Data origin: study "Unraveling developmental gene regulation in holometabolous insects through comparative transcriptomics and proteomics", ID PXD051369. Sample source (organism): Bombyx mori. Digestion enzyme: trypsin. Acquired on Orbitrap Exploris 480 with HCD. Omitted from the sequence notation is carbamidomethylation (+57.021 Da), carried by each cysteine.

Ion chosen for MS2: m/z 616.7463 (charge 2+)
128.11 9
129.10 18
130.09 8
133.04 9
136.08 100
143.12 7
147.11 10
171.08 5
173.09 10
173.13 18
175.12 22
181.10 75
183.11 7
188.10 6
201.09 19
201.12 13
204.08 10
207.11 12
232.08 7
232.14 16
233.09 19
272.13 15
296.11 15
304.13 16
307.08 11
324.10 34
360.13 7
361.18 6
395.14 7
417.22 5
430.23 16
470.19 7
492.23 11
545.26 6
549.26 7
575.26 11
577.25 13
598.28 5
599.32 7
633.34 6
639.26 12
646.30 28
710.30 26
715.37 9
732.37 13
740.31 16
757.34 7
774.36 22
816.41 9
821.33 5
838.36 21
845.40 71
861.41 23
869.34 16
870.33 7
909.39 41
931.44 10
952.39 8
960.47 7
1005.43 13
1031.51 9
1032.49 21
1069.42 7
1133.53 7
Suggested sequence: YCAQAM(+15.99)MEGR
Conf.: 95%
Not ruled out: YCAQAMM(+15.99)EGR (5%)
Mods: oxidation on M6; Chemical formula: C48H77N15O17S3; Calculated mass: 1231.4784 Da; Error: -0.3 ppm; Share of listed intensity explained: 48%; Backbone bonds with an ion: 9 of 9; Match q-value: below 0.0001; Protein match: Uncharacterized protein (A0A8R1WJT3); Measured neutral mass: 1231.478 Da; Order taken from the database: none
Assignments, taking the likeliest candidate:
  136.08 imm Y
  845.40 y8-CH4SO
  909.39 y8
  324.10 b2
  646.30 y6-CH4SO
  710.30 y6
  774.36 y7-CH4SO
  175.12 y1
  838.36 y7
  232.14 y2
  296.11 a2
  1005.43 y9-CH4SO
  639.26 y5
  492.23 y4
  575.26 y5-CH4SO
  133.04 imm C(cam)
  360.13 internal-CAQ
  1069.42 y9
  395.14 b3
  361.18 y3
  821.33 y7-NH3